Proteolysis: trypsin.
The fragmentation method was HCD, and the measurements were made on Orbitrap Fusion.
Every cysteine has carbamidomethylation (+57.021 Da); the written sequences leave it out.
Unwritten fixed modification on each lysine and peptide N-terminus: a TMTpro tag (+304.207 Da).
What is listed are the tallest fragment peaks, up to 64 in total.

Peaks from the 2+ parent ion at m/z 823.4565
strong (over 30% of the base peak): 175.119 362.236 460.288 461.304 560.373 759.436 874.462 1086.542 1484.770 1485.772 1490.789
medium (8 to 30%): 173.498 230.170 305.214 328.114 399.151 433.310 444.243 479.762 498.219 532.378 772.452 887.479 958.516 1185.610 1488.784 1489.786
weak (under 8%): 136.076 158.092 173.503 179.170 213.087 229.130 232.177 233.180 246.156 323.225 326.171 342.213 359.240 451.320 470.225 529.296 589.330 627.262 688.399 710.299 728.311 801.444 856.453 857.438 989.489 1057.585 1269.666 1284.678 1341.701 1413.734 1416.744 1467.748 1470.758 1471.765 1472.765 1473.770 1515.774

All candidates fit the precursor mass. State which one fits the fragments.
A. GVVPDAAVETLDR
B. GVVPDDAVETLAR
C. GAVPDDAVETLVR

Which one? B, GVVPDDAVETLAR. A count of matched b and y ions gives 10 for A, 19 for B and 3 for C.

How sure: 0.99
Assigned peaks:
158.092: y1-NH3
175.119: y1
213.087: internal-PD
229.130: y2-NH3
246.156: y2
305.214: cleaved tag
328.114: internal-PDD
342.213: y3-NH3
359.240: y3
362.236: b1
399.151: internal-PDDA
433.310: a2
460.288: y4
461.304: b2
498.219: internal-PDDAV
532.378: a3
560.373: b3
589.330: y5
627.262: internal-PDDAVE
688.399: y6
759.436: y7
772.452: b5
856.453: y8-H2O
857.438: y8-NH3
874.462: y8
887.479: b6
958.516: b7
989.489: y9
1057.585: b8
1086.542: y10
1185.610: y11
1269.666: b10-H2O
1284.678: y12